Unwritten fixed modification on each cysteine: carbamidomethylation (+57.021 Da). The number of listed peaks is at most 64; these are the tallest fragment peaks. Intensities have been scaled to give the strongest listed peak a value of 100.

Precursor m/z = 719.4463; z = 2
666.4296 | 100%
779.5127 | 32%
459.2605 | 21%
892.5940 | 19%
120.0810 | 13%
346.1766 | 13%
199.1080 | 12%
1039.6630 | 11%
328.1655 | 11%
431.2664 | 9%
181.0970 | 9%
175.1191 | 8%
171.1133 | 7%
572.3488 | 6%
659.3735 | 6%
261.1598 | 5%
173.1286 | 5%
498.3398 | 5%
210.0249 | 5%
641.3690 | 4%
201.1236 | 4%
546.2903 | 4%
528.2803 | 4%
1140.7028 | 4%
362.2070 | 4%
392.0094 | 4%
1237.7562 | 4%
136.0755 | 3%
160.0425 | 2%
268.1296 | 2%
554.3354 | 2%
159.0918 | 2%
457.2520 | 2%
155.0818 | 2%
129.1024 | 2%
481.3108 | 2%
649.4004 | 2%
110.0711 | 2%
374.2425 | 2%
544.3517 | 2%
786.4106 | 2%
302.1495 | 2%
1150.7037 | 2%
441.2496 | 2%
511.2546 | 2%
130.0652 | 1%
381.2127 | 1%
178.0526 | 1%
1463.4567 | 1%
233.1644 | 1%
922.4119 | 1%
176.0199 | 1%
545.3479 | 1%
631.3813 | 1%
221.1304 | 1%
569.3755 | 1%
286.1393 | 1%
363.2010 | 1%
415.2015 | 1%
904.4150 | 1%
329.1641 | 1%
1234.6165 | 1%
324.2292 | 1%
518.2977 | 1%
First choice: LSPTFLLPAPLLR (firm, 99%)
Calculated mass: 1436.8755 Da; Bond coverage: 9 of 12; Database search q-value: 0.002; Neutral mass: 1436.878 Da; Residues whose order the peaks leave open: L1-S2, P10-L12
Annotation: 120.0810 = immonium F, 171.1133 = internal-PT-CO, 173.1286 = a2, 175.1191 = y1, 181.0970 = internal-PT-H2O, 199.1080 = internal-PT, 201.1236 = b2, 233.1644 = internal-FL-CO, 261.1598 = internal-FL, 268.1296 = internal-SPT-H2O, 286.1393 = internal-SPT, 324.2292 = internal-LLP, 328.1655 = internal-PTF-H2O, 346.1766 = internal-PTF, 362.2070 = internal-TFL, 374.2425 = internal-FLL, 381.2127 = b4-H2O, 459.2605 = internal-PTFL, 481.3108 = y4-NH3, 498.3398 = y4, 518.2977 = a5, 528.2803 = b5-H2O, 546.2903 = b5, 569.3755 = y5, 631.3813 = a6, 641.3690 = b6-H2O, 649.4004 = y6-NH3, 659.3735 = b6, 666.4296 = y6, 779.5127 = y7, 892.5940 = y8, 1039.6630 = y9, 1140.7028 = y10, 1237.7562 = y11

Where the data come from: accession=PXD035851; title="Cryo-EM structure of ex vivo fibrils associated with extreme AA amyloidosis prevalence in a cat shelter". The sample analysed here came from Felis catus. Sample details: strain: domestic short hair; material: kidney; health: AA amyloidosis with renal failure; setting: animal shelter. Proteins were cut into peptides with trypsin. Recorded with HCD fragmentation (instrument: Q Exactive).